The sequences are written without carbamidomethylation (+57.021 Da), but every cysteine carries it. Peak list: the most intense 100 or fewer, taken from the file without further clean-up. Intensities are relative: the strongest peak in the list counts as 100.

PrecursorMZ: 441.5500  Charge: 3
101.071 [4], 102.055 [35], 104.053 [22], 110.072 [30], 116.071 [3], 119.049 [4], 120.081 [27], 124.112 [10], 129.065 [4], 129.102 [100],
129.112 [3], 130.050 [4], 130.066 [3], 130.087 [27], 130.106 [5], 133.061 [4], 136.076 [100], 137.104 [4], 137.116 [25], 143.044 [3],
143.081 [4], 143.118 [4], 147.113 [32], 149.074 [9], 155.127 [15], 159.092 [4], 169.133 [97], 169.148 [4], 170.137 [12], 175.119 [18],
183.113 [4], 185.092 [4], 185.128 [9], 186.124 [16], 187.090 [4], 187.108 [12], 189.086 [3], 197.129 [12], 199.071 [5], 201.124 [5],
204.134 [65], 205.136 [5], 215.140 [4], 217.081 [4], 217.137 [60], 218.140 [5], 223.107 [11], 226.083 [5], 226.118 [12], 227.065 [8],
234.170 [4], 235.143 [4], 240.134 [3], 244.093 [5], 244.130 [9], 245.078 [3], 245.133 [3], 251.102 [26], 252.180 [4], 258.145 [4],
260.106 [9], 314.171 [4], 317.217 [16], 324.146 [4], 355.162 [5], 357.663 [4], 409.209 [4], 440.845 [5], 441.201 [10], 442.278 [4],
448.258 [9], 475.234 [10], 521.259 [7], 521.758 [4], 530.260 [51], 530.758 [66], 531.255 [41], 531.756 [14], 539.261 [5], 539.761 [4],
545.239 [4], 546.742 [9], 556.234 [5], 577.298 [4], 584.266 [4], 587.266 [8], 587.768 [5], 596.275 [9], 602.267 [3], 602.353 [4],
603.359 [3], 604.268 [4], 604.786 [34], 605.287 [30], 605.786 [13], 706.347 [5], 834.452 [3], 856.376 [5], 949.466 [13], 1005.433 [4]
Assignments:
- 147.113: y1 +K
- 204.134: y2 +G
- 317.217: y3 +I
- 448.258: y4 +M
- 577.298: y5 +E
- 706.347: y6 +E
- 949.466: y8 +DK
- 475.234: y8^2+
- 539.261: y9^2+ +Q
- 604.786: y10^2+ +M
- 1005.433: b8
- 129.102: y1-18
- 130.087: y1-17
- 186.124: y2-18
- 187.108: y2-17
- 409.209: y7-17^2+
- 530.260: y9-18^2+
- 530.758: y9-17^2+
- 596.275: y10-17^2+
- 856.376: b7-18
- 217.137: a2
- 101.071: immonium Q
- 102.055: immonium E
- 104.053: immonium M
- 205.136: y2 iso1
- 218.140: a2 iso1
- 531.255: y9-17^2+ iso1
- 531.756: y9-17^2+ iso2
- 539.761: y9^2+ iso1
- 605.287: y10^2+ iso1
- 605.786: y10^2+ iso2
ID: LMQDKEEMIGK as its M+1 isotope
ID confidence: 0.90
Mods: none
Monoisotopic mass: 1320.6418 Da
Matched intensity: 52%
Cleavages seen: 9 of 10
Order not shown by the fragments: D4-K5

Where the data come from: Biological source: Homo sapiens. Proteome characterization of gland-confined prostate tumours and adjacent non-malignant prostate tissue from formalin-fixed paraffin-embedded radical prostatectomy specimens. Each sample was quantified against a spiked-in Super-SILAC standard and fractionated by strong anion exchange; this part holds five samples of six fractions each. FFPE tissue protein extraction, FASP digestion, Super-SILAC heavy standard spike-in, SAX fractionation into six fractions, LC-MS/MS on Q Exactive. Recorded for this sample: material: prostate tissue, formalin-fixed paraffin-embedded; method: Super-SILAC spike-in standard, SAX fractionation, Q Exactive; extract: whole cell protein extract, FASP digest. Proteins were subjected to digestion with trypsin. Method used for fragmentation: HCD.